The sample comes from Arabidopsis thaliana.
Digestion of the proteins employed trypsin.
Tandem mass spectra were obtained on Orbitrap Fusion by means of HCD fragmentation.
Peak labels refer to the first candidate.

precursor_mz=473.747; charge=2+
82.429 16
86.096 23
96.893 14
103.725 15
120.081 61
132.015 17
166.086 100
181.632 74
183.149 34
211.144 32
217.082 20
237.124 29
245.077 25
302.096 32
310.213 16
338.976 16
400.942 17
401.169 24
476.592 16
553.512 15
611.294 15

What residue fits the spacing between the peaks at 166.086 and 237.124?
Delta = 71.038; match: alanine (A) (residue mass 71.037).

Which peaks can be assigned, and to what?
y1+ +F 166.086, y2+ +A 237.124, b2+ +DE 245.077, b3+ +G 302.096, b4+ +V 401.169, b6+ +PL 611.294, a2+ 217.082, internal PL-CO 183.149, internal PL 211.144, internal VPL 310.213, imm(L/I) 86.096, imm(F) 120.081

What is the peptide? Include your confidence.
DEGVPLVAF - 0.99

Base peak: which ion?
Ion: y1+. m/z: 166.086. Corresponds to the last residue (F), charge 1+.